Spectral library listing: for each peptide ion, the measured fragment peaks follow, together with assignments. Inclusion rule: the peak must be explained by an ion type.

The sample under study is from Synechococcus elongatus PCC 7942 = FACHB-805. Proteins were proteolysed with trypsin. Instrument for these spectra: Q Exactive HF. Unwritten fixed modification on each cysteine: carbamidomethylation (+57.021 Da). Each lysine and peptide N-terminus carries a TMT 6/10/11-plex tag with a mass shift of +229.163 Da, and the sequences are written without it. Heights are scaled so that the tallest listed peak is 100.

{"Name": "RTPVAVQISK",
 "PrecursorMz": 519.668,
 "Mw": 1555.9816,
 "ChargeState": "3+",
 "mzs": [754.477, 737.452, 704.450, 576.392, 491.307, 463.308, 377.742, 376.276, 230.170, 112.087],
 "intensities": [8, 5, 8, 14, 12, 30, 13, 17, 100, 6],
 "label": ["b5", "b5-NH3", "y4", "y3", "b7++", "y2", "b5++", "y1", "whole tag", "immonium R-NH3"]}
Probability correct: 0.99

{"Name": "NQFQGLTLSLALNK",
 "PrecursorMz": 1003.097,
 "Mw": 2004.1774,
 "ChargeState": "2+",
 "mzs": [1131.629, 1018.550, 917.506, 874.557, 804.421, 747.400, 674.441, 619.340, 603.403, 591.347, 490.319, 472.272, 444.277, 376.276, 344.214, 230.171, 120.081],
 "intensities": [5, 6, 6, 6, 8, 10, 6, 9, 7, 5, 10, 13, 6, 28, 13, 100, 18],
 "label": ["b8", "b7", "b6", "y6", "b5", "b4", "y4", "b3", "y3", "a3", "y2", "b2", "a2", "y1", "b1", "whole tag", "immonium F"]}
Probability correct: 0.99

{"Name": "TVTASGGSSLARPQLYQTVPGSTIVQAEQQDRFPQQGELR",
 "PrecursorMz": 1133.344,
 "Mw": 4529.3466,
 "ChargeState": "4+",
 "mzs": [1607.821, 1607.319, 1452.745, 1368.032, 1367.697, 1356.677, 1300.708, 1192.602, 1161.633, 1129.592, 1129.343, 1129.092, 1074.087, 1065.081, 1024.553, 1015.547, 977.510, 974.508, 974.029, 910.000, 827.437, 751.379, 689.404, 659.369, 623.320, 602.372, 602.327, 565.807, 555.314, 531.334, 474.268, 430.286, 402.292, 343.161, 339.203, 331.218, 303.223, 288.203, 271.177, 230.170, 226.119, 175.119, 158.093, 157.109, 112.087],
 "intensities": [19, 8, 7, 26, 7, 7, 13, 25, 7, 43, 44, 26, 33, 8, 22, 7, 9, 21, 9, 6, 28, 19, 13, 24, 10, 19, 6, 100, 6, 27, 11, 42, 14, 7, 8, 55, 17, 82, 8, 48, 15, 57, 8, 6, 7],
 "label": ["y28++ isotope", "y28++", "b39+++", "y38+++ isotope", "y38+++", "y24++", "b12-NH3", "y21++", "b11", "parent-NH3++++ 2nd isotope", "parent-NH3++++ isotope", "parent-NH3++++", "b19++", "b19-H2O++", "b18++", "b18-H2O++", "b9", "y8", "b17++", "b16++", "y7", "y12++", "b5", "b12++", "y10++", "b4", "y5", "y9++", "int(PGSTIV)", "b3", "y4", "b2", "a2", "int(PGST)", "int(PQL)", "b1", "a1", "y2", "y2-NH3", "whole tag", "int(PQ)", "y1", "y1-NH3", "y1-H2O", "immonium R-NH3"]}
Probability correct: 0.99